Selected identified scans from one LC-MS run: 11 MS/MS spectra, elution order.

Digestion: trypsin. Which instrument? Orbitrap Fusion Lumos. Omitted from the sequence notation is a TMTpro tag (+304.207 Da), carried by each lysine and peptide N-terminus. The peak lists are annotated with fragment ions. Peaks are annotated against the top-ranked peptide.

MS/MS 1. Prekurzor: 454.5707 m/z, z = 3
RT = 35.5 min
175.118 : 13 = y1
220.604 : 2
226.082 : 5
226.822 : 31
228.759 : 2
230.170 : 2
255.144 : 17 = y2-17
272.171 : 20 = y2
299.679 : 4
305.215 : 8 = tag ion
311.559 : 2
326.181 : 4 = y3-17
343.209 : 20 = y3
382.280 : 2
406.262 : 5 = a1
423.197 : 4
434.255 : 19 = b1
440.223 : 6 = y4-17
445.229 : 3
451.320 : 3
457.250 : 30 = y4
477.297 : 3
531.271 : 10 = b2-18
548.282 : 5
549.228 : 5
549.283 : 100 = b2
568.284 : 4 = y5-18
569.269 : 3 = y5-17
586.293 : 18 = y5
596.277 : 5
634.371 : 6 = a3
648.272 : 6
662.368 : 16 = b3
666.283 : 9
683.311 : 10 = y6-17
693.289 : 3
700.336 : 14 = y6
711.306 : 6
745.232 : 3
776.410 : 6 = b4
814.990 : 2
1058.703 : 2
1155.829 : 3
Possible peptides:
- EDLNENAPR | 99%

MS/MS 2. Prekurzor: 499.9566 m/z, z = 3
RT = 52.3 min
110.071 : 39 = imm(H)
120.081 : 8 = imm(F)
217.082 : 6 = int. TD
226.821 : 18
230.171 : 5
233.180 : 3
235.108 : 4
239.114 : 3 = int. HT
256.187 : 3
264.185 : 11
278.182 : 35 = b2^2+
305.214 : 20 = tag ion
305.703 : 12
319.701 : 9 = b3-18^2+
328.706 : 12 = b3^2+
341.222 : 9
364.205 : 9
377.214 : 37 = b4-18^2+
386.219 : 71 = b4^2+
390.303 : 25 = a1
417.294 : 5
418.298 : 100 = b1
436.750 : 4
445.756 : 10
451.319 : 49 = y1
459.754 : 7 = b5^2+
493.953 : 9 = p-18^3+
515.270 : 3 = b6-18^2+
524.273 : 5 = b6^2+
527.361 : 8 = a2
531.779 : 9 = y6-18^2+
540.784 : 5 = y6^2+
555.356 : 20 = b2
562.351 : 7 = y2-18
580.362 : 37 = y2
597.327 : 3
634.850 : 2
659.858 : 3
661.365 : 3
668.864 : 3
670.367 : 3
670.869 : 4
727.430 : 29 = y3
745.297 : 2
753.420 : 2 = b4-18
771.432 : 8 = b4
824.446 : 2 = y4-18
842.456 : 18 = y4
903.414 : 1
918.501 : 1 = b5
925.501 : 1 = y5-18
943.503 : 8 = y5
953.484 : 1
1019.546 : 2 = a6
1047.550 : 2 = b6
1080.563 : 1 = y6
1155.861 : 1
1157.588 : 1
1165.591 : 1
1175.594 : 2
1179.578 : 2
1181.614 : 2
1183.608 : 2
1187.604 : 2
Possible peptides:
- IHTDFEK | 99%

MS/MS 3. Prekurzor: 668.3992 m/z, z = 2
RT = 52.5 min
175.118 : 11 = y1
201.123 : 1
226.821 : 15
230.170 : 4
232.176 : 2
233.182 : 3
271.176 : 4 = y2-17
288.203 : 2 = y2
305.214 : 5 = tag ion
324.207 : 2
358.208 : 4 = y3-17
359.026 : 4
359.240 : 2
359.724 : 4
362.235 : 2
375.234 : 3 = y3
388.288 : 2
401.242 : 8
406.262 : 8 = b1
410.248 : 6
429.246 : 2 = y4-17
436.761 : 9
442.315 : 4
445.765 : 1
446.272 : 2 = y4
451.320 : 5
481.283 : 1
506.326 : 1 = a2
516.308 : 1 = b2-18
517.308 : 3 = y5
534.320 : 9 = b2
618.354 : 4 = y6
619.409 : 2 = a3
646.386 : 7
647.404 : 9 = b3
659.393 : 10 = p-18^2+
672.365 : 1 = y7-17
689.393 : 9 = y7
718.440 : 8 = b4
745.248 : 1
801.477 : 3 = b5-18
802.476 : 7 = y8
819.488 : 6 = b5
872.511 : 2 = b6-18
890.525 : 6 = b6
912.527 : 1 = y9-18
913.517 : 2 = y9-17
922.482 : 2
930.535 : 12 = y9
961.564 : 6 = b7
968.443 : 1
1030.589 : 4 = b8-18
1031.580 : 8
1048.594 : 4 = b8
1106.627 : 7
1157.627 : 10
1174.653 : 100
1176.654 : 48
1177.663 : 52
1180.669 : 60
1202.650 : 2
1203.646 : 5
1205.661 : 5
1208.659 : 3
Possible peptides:
- TQLATAASLR | 99%

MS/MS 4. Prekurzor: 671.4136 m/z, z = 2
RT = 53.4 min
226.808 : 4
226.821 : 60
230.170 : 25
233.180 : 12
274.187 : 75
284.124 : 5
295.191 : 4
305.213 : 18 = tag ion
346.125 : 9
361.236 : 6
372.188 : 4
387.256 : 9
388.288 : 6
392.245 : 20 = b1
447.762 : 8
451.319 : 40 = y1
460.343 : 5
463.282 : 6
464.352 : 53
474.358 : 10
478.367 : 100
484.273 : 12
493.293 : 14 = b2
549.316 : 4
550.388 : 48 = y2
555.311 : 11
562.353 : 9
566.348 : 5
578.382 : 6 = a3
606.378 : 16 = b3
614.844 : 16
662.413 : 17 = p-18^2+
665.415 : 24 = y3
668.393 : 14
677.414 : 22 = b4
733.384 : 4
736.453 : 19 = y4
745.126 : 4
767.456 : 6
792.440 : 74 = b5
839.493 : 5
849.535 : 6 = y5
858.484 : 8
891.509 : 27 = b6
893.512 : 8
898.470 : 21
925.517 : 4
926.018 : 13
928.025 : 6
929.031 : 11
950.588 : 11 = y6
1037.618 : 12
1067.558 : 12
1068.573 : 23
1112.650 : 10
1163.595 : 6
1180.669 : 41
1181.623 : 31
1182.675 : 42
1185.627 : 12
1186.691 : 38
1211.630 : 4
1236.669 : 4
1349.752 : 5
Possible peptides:
- STLADVK | 99%

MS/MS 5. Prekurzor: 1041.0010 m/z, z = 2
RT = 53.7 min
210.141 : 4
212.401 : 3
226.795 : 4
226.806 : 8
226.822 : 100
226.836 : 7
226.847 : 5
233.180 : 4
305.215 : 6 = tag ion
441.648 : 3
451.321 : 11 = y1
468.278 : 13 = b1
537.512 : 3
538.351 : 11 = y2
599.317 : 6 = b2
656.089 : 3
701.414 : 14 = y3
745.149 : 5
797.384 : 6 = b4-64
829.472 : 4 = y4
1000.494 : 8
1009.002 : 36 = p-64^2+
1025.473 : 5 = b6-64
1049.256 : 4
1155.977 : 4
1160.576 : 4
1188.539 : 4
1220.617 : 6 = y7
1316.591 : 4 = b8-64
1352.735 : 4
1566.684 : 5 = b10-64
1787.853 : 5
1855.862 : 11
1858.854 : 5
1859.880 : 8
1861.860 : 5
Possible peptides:
- YMM(ox)DNNYQYSK | 98%

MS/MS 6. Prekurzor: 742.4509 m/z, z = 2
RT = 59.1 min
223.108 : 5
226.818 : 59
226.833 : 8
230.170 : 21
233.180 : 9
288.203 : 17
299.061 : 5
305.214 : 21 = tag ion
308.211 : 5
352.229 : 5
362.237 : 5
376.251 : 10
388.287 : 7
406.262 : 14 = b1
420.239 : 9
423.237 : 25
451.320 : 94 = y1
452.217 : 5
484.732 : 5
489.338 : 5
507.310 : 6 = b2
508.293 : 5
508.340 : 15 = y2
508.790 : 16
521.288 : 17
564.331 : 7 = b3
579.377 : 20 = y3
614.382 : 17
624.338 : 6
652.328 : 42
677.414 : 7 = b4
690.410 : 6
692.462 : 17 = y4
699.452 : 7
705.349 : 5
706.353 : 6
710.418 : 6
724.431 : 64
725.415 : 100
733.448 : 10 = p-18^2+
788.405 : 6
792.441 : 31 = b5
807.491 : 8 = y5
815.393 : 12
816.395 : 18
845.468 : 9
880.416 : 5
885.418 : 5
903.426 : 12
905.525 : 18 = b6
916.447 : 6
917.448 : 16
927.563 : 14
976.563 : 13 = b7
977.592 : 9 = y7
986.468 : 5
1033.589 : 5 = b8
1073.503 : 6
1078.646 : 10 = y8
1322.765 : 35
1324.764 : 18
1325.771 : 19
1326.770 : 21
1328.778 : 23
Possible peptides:
- TTGIDIAGK | 99%

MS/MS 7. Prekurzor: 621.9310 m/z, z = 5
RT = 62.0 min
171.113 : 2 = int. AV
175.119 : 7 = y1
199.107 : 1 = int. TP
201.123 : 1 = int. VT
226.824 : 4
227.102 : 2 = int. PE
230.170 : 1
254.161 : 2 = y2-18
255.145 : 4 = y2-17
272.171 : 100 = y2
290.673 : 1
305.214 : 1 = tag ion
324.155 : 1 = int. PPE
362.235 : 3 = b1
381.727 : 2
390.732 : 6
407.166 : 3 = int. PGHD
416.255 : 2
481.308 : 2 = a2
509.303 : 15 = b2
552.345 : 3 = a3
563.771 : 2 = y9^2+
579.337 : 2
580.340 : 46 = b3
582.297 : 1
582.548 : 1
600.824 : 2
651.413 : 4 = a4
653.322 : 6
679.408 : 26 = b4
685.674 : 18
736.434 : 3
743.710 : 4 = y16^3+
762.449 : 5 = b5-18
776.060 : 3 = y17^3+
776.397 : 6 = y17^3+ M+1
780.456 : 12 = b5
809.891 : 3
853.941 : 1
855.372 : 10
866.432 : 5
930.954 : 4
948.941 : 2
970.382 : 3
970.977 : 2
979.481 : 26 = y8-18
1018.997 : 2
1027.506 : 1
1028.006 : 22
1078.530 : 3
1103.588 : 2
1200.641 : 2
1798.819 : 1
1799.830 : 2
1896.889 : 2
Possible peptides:
- GFAVTPPELTKDDERYPGHDPR | 90%

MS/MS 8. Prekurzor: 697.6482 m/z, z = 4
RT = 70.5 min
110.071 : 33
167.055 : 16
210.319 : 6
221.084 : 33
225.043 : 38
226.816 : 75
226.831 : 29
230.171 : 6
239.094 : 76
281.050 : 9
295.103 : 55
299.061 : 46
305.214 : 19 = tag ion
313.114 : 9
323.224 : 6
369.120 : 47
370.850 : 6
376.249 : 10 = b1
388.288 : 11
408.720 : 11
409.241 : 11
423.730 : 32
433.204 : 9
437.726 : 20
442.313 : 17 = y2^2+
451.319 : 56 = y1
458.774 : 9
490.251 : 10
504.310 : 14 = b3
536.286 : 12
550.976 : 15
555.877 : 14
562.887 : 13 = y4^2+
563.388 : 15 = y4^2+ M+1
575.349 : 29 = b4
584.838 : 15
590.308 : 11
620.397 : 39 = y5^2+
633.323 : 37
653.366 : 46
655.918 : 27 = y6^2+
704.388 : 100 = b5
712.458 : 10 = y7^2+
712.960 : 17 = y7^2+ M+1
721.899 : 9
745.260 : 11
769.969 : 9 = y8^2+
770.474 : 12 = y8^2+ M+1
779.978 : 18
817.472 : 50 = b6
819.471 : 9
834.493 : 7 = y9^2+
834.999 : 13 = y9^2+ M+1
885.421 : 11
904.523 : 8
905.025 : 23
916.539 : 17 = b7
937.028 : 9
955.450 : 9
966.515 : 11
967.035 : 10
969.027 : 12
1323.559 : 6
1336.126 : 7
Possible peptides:
- AAGAELVGM(ox)EDLADQIKK | 99%

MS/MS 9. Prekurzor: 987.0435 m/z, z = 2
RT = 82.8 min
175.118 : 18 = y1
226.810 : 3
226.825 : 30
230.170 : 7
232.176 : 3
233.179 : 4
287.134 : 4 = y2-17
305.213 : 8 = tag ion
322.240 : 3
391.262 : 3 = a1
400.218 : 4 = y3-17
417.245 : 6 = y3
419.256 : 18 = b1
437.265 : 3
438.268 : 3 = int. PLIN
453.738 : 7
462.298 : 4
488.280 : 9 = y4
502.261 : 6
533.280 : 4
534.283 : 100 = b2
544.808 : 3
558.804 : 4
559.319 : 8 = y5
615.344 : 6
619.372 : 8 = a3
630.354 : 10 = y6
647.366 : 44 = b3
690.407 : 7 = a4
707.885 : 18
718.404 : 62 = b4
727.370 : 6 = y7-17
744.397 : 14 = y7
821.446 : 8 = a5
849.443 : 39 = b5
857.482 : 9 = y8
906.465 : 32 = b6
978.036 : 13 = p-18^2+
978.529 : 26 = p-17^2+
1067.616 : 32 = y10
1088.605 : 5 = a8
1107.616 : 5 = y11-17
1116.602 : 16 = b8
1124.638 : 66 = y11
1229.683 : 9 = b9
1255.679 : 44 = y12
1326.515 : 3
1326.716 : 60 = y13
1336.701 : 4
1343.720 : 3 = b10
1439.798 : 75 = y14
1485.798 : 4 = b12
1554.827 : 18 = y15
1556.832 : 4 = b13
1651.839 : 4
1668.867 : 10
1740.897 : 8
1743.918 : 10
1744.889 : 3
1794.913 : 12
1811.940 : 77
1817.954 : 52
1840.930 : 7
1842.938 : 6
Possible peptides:
- NDIAMGPLINAAALER | 99%

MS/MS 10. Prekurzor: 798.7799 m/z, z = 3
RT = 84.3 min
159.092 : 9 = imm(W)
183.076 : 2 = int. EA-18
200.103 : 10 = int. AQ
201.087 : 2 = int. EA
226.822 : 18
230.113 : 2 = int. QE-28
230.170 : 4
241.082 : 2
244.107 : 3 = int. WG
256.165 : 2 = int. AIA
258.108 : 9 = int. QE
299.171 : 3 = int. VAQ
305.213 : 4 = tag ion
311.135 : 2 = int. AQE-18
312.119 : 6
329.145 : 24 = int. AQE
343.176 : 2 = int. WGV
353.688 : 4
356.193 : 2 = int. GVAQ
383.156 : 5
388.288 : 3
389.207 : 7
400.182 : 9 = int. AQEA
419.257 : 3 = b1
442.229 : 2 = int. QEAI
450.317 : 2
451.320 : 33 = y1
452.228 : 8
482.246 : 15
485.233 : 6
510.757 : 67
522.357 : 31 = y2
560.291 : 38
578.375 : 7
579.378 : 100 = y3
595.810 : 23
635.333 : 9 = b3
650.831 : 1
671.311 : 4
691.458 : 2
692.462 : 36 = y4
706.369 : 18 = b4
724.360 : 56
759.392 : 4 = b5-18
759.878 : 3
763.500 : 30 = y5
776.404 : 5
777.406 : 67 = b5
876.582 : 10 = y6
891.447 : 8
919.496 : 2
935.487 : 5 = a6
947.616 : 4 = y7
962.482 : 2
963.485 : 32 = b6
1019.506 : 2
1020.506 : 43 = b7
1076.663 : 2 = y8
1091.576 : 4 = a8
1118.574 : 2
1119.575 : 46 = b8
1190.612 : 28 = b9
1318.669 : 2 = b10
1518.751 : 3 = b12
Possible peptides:
- NSEAAWGVAQEAIAIGAK | 99%

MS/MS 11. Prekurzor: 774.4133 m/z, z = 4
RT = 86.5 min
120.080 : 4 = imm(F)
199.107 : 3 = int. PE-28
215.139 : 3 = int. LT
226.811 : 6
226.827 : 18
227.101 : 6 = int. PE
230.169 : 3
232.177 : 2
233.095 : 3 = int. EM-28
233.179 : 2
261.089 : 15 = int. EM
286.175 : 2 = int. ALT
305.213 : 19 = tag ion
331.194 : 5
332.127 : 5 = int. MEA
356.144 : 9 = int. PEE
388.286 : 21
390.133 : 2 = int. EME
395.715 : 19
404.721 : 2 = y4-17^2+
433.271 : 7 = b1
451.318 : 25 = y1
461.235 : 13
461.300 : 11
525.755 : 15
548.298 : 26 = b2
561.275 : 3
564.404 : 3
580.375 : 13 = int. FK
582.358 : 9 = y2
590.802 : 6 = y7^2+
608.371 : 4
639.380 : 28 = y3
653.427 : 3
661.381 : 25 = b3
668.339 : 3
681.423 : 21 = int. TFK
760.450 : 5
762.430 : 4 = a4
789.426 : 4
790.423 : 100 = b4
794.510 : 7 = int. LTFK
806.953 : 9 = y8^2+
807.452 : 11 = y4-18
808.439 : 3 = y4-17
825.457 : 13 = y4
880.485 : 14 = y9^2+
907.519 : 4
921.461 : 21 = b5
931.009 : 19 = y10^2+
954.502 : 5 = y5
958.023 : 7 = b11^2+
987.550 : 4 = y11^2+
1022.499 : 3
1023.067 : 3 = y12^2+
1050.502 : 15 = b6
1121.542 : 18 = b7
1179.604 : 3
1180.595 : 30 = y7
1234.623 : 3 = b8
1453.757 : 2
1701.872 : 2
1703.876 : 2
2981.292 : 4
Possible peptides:
- QDLEMEALTFKPEEWGMK | 99%